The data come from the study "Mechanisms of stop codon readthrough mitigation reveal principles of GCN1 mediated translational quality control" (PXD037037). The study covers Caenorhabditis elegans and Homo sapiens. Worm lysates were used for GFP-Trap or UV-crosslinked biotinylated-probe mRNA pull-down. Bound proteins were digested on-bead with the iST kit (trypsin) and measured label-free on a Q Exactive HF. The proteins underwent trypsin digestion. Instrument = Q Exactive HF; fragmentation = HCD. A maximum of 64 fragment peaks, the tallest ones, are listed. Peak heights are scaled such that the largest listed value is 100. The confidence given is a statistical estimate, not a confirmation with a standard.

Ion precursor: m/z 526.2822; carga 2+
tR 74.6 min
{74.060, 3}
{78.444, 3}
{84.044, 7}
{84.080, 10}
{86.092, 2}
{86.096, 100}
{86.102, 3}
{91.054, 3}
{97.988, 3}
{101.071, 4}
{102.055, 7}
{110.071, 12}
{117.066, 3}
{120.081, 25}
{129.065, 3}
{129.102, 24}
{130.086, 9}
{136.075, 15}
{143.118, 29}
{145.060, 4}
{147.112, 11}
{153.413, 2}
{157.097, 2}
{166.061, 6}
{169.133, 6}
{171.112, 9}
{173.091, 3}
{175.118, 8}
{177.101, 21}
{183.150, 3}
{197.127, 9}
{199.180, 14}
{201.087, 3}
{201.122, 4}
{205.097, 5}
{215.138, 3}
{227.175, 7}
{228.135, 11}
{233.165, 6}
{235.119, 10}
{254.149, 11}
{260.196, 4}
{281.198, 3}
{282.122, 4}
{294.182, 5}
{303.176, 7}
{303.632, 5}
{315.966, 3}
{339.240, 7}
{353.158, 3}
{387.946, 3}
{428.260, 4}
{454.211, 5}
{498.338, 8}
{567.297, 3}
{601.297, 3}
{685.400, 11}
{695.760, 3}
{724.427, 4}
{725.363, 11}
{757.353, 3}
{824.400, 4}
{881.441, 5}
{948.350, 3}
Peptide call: GLGVSALC[+57.0215]FK
Match confidence: firm
Not ruled out: none in contention
Formula: C47H78N12O13S | Theoretical neutral mass: 1050.5532 Da | Mass error: -3.2 ppm | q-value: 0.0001 | Organism: Homo sapiens | Residues whose order the peaks leave open: G1-L2, S5-A6
Peaks accounted for:
84.080 imm(K-NH3)
86.096 imm(L/I)
120.081 imm(F)
129.102 y1-H2O
130.086 y1-NH3
143.118 a2
147.112 y1
157.097 int GV
171.112 b2
228.135 b3
294.182 y2
454.211 y3
567.297 y4
725.363 y6
881.441 y8